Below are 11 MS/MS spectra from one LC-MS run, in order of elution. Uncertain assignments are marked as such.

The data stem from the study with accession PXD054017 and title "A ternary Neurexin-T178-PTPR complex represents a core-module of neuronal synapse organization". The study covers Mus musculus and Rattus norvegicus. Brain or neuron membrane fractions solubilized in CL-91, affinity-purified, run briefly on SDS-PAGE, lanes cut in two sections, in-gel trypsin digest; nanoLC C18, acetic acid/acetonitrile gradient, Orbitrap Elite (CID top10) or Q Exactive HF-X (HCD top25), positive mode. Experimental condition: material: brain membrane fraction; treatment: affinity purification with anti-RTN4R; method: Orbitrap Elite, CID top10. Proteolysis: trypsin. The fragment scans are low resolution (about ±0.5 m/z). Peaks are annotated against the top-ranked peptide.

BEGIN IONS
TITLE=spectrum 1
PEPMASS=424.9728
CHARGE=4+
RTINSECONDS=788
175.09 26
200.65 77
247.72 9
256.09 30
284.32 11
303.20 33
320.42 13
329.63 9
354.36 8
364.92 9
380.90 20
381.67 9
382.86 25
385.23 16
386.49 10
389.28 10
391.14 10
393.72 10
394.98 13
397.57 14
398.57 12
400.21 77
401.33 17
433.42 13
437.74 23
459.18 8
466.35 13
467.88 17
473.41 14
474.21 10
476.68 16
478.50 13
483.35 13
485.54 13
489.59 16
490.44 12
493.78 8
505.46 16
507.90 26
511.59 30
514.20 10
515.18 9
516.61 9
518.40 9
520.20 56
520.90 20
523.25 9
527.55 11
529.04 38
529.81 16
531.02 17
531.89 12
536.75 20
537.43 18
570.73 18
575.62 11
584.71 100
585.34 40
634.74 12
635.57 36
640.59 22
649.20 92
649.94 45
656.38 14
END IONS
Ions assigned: y1 at 175.09, y2 at 303.20, y3 at 400.21, y3 2+ at 200.65, y4 at 529.04, y11 2+ at 656.38, b5 at 483.35, b9 2+ at 476.68, b10 2+ at 520.20, b11 2+ at 584.71, b12 2+ at 649.20, b8 2+ or b12 3+ at 433.42, y3 iso1 at 401.33
Suggested sequence: ASARPRPESSQ(deam)EPKR (confident)
Calculated monoisotopic mass: 1695.8652 Da | Protein match: Protein bassoon (Bsn, O88737) | Order not shown by the fragments: A1-R4, R6-S9

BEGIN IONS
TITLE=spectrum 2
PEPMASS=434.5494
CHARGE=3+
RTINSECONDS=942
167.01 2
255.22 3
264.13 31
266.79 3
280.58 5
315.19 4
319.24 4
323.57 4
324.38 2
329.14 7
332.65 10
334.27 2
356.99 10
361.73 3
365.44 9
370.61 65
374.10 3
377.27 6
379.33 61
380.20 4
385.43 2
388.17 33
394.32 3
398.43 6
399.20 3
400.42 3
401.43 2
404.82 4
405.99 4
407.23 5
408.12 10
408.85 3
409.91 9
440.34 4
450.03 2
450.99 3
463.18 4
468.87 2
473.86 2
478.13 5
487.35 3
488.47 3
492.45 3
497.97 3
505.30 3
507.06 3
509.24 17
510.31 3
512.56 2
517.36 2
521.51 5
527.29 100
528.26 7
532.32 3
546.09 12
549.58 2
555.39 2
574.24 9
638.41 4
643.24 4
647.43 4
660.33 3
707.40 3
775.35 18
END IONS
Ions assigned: y3 at 329.14, y5 at 527.29, y5 2+ at 264.13, y11 2+ at 574.24, b5 at 463.18, b8 at 775.35, y5-H2O at 509.24, b8-H2O 2+ at 379.33, b8 2+ or b4-H2O at 388.17, y12-H2O 3+ or y12-NH3 3+ at 409.91, y5 iso1 at 528.26
Suggested sequence: GPH(cam)GGPSQPTGPR (tentative); or (cam)-GPHGGPSQPTGPR (doubtful)
The site of the modification is ambiguous.

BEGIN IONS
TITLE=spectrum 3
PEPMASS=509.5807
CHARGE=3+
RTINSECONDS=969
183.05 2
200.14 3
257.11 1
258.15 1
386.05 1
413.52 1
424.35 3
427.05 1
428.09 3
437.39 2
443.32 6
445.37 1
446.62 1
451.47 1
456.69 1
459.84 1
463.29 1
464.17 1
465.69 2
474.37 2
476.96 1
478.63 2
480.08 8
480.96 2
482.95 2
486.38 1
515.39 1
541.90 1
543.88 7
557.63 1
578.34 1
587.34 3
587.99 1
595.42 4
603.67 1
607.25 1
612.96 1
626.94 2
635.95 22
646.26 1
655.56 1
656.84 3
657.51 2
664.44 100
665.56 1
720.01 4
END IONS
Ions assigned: y3 at 428.09, y9 2+ at 543.88, y10 2+ at 587.34, y11 2+ at 635.95, y12 2+ at 664.44, b2 at 200.14
Suggested sequence: AQGPSGQEAE(cam)SPRR (tentative); or AQGPSGQE(cam)AESPRR (doubtful)
The site of the modification is ambiguous.

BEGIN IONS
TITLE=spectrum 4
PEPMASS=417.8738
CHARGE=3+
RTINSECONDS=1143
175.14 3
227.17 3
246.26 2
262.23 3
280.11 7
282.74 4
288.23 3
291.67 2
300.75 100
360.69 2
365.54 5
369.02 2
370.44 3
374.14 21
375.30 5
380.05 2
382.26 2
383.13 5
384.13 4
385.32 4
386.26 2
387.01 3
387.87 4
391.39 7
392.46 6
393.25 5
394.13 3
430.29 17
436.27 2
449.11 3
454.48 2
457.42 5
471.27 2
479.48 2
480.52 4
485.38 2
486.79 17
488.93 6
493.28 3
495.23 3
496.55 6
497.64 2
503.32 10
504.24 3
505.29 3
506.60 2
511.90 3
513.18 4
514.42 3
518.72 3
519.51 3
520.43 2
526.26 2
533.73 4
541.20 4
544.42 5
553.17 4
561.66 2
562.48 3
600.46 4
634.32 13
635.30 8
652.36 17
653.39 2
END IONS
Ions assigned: y1 at 175.14, y2 at 246.26, y3 at 374.14, y4 at 503.32, y5 at 600.46, y5 2+ at 300.75, y8 2+ at 430.29, y9 2+ at 486.79, b2 at 280.11, b6 at 652.36, b6-H2O at 634.32, y4 iso1 at 504.24, b6 iso1 at 653.39
Suggested sequence: (fo)-NHISGDPEKAR (tentative); or (fo)-NHLSGDPEKAR (tentative)
Mass alone cannot separate the I and L versions.

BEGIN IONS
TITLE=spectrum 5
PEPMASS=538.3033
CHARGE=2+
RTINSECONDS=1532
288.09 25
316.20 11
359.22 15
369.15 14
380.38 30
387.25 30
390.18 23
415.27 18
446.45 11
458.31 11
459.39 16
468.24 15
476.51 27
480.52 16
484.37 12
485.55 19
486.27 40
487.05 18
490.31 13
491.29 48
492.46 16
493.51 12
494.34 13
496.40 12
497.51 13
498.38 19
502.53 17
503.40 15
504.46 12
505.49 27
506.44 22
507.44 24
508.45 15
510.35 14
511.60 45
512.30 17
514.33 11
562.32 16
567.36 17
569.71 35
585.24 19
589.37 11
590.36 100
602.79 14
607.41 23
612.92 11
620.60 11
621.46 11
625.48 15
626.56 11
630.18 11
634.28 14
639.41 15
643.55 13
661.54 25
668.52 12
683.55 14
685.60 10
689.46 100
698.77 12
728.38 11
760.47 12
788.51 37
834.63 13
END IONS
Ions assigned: y3 at 390.18, y4 at 491.29, y5 at 590.36, y6 at 689.46, y7 at 788.51, b3 at 288.09, b4 at 387.25, b5 at 486.27, b6 at 585.24, b4-H2O at 369.15, b5-H2O at 468.24, b6-H2O at 567.36, a4 at 359.22, y4 iso1 at 492.46
Suggested sequence: TGEVVVTSK(fo)K (tentative); or TGEVVVTS(fo)KK (doubtful); or TGEVVVTSKK(fo) (doubtful)
The site of the modification is ambiguous.

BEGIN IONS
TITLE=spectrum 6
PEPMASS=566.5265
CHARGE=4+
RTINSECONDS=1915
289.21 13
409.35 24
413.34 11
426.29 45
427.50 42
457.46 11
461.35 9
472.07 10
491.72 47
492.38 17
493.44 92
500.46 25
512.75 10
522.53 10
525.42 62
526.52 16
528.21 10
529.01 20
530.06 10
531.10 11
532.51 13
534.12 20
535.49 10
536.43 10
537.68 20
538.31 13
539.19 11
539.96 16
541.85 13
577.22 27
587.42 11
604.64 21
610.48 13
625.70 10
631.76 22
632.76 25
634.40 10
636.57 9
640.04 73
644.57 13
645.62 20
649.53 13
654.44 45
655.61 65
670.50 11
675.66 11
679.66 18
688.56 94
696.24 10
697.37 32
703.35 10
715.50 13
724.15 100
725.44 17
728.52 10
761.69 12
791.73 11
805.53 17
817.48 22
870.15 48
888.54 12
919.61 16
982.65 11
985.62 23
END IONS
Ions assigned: y2 at 289.21, y3 at 426.29, y4 at 525.42, y5 at 654.44, y6 at 817.48, y7 at 888.54, y8 at 985.62, y8 2+ at 493.44, y9 2+ at 529.01, b5 at 587.42, b8 2+ at 491.72, b10 2+ at 604.64, b11 2+ at 640.04, b12 2+ at 688.56, b13 2+ at 724.15, b14 2+ at 805.53, b15 2+ at 870.15, b16 2+ at 919.61, y6 2+ or y3-NH3 at 409.35, y4 iso1 at 526.52
Suggested sequence: (fo)-TSTLRHEEQPAPAYEVHNR (leaning)

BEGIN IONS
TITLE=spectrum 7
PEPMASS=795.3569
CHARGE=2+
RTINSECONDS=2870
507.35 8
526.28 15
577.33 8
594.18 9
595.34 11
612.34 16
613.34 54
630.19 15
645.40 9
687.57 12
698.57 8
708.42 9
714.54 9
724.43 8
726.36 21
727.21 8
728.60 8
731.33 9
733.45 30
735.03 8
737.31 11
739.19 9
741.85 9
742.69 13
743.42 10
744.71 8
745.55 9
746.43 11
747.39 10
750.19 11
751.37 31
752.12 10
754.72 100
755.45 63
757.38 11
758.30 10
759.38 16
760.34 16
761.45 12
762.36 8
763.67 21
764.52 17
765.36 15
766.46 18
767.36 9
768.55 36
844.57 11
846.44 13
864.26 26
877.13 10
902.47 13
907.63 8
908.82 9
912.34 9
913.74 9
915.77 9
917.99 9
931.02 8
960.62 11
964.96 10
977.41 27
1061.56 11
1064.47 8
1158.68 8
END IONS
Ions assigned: y4 at 526.28, y5 at 613.34, y6 at 726.36, y9 at 1061.56, b5 at 630.19, b7 at 864.26, b8 at 977.41, b9 at 1064.47, y6 iso1 at 727.21
Suggested sequence: (fo)-QEQDTYALSSYTR (tentative)

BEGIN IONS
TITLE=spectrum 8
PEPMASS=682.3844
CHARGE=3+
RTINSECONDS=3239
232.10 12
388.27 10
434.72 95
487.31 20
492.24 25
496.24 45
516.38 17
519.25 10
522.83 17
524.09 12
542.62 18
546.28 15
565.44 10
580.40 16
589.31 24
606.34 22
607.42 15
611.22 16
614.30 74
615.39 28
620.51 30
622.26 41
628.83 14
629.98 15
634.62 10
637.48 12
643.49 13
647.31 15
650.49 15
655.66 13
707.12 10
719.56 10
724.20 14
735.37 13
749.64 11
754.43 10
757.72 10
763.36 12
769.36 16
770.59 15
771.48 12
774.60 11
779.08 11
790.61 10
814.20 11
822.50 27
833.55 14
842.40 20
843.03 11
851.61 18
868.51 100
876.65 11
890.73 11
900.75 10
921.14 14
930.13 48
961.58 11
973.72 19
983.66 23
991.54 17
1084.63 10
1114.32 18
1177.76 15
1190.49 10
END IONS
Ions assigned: y4 at 516.38, y7 at 868.51, y7 2+ at 434.72, y8 at 983.66, y9 at 1084.63, y11 2+ at 614.30, y17 2+ at 930.13, y17 3+ at 620.51, y18 2+ at 973.72, b9 at 890.73, b10 at 961.58, b12 at 1177.76, b12 2+ at 589.31, y6-NH3 at 754.43
Suggested sequence: VSPAIHITAATDPK(fo)VEIVR (fairly confident)
Calculated monoisotopic mass: 2044.1317 Da | Order not shown by the fragments: P3-T8, P13-V15, E16-R19

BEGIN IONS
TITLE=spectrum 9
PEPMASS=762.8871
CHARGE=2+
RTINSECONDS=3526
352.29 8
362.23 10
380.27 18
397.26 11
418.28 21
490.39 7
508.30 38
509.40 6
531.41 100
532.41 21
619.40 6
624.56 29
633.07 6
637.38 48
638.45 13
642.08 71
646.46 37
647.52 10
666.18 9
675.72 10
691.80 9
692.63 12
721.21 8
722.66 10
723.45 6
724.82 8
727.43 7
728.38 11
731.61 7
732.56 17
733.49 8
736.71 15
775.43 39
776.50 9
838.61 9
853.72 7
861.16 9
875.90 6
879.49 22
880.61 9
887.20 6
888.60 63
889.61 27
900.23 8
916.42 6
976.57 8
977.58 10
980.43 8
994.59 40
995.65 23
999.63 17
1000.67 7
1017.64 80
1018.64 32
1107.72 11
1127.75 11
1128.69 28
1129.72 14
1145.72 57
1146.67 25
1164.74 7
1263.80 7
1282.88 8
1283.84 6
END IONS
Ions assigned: y4 at 418.28, y5 at 531.41, y6 at 646.46, y7 at 775.43, y8 at 888.60, y9 at 1017.64, y10 at 1145.72, y11 2+ at 642.08, y12 2+ at 692.63, b3 at 380.27, b4 at 508.30, b5 at 637.38, b7 at 879.49, b8 at 994.59, b9 at 1107.72, b10 at 1164.74, b11 at 1263.80, y9-H2O at 999.63, b3-H2O at 362.23, b4-H2O at 490.39, b5-H2O at 619.40, b8-H2O at 976.57, b8-NH3 at 977.58, a3 at 352.29, y5 iso1 at 532.41, b5 iso1 at 638.45, y6 iso1 at 647.52, y7 iso1 at 776.50, b7 iso1 at 880.61, y8 iso1 at 889.61, b8 iso1 at 995.65, y9 iso1 at 1018.64
Suggested sequence: (fo)-ITHQELEDLGVSR (fairly confident)
Calculated monoisotopic mass: 1523.7580 Da | Order not shown by the fragments: S12-R13

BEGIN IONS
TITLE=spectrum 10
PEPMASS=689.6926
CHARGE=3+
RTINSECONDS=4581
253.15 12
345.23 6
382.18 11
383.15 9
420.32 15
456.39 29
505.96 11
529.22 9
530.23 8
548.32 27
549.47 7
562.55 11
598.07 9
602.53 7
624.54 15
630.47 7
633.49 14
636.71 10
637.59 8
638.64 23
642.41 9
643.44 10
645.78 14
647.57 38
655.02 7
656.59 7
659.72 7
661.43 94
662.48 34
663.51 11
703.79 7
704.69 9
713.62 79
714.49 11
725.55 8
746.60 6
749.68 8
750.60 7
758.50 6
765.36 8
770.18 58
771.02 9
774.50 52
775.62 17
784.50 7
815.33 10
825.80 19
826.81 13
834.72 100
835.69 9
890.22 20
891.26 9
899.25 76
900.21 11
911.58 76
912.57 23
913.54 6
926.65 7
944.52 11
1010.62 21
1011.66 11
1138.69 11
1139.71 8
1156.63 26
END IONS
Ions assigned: y4 at 420.32, y5 at 548.32, y6 at 661.43, y7 at 774.50, y8 at 911.58, y8 2+ at 456.39, y9 at 1010.62, y9 2+ at 505.96, y10 2+ at 562.55, y11 2+ at 598.07, y13 2+ at 713.62, y14 2+ at 770.18, y15 2+ at 834.72, y16 2+ at 899.25, b5 at 642.41, b8 at 944.52, b10 at 1156.63, b11 2+ at 647.57, b12 2+ at 703.79, y6-H2O at 643.44, b2-H2O at 253.15, b3-H2O at 382.18, b4 or b9 2+ at 529.22, y5 iso1 at 549.47, y6 iso1 at 662.48, y7 iso1 at 775.62, y8 iso1 at 912.57, y9 iso1 at 1011.66
Suggested sequence: (fo)-NKEELAC(cam)ALVHILQSTGR (fairly confident)
Calculated monoisotopic mass: 2066.0579 Da | Order not shown by the fragments: N1-K2, A6-C7, S15-R18

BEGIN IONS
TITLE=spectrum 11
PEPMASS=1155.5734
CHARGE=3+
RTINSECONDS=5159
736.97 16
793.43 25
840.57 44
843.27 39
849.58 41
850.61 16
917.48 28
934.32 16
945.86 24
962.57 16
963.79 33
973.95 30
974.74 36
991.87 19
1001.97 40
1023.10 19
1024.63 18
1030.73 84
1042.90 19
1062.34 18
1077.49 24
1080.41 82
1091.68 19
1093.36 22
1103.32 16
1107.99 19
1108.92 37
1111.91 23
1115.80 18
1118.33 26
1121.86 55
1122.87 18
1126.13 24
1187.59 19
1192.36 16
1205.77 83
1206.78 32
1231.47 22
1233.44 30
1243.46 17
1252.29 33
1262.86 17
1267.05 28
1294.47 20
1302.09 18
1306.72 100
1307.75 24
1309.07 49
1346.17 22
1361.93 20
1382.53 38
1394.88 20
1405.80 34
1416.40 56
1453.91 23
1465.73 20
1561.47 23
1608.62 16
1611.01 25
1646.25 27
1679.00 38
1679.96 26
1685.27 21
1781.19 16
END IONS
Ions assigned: -
Suggested sequence: unidentified